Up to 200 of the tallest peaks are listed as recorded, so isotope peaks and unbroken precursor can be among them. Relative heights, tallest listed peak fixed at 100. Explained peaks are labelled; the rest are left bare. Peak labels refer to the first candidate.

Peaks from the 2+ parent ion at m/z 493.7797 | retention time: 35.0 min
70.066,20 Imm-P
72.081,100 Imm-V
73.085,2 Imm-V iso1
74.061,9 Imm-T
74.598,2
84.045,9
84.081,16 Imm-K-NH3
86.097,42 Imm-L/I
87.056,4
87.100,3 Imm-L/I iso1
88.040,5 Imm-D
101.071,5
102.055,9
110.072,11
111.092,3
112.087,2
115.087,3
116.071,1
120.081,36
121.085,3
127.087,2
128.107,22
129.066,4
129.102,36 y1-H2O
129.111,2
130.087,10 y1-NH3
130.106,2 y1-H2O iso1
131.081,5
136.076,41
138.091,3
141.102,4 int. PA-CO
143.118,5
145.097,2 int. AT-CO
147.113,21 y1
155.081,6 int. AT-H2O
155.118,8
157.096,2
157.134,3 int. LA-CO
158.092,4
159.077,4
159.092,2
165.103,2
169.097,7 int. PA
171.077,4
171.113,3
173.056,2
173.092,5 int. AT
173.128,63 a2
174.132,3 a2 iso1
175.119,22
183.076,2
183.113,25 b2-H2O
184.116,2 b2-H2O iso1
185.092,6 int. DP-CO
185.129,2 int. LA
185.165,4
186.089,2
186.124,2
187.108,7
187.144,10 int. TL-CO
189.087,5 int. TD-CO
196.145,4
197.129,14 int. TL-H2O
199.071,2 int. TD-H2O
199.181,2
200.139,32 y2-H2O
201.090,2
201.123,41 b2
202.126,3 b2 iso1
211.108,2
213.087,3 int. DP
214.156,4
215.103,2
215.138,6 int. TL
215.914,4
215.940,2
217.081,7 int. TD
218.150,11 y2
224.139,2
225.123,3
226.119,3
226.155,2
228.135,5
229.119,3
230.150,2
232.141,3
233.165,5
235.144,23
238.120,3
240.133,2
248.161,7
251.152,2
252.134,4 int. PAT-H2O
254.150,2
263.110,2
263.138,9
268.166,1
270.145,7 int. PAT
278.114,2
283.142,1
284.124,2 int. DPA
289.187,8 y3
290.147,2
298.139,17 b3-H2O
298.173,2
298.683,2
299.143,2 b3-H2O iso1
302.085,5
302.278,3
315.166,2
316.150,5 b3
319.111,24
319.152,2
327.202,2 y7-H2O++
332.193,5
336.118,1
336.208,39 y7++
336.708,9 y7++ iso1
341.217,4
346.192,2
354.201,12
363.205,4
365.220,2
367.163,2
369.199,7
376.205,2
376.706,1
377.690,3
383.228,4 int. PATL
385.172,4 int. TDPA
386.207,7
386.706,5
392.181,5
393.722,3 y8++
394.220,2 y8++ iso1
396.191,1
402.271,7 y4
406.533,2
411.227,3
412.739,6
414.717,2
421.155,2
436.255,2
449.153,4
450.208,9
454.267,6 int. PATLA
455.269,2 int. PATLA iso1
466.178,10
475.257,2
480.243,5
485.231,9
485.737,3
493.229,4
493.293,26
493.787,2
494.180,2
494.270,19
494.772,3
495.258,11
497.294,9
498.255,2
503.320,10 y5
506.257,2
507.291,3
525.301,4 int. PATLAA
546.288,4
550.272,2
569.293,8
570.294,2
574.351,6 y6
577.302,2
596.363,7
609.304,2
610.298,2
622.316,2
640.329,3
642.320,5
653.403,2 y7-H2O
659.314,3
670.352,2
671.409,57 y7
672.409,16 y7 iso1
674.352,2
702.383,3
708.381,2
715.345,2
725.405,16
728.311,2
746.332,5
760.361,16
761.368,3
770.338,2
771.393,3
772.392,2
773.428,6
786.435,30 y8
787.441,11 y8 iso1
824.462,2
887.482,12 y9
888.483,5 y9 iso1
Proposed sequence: VTDPATLAAK
Estimated confidence: 99%
Calculated mass: 985.5444 Da | Backbone bonds with an ion: 9 of 9 | Organism: Ectocarpus siliculosus | Observed mass: 985.545 Da | Residues the ladder does not order: none

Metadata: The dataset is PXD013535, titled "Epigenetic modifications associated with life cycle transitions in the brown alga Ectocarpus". This sample is of Ectocarpus siliculosus origin. Sample conditions: strain: Ec32; material: histones from isolated nuclei; extract: acid-extracted histones, SDS-PAGE gel band, protease digest. The digestion used trypsin. Spectra from Q Exactive HF-X, fragmentation method HCD.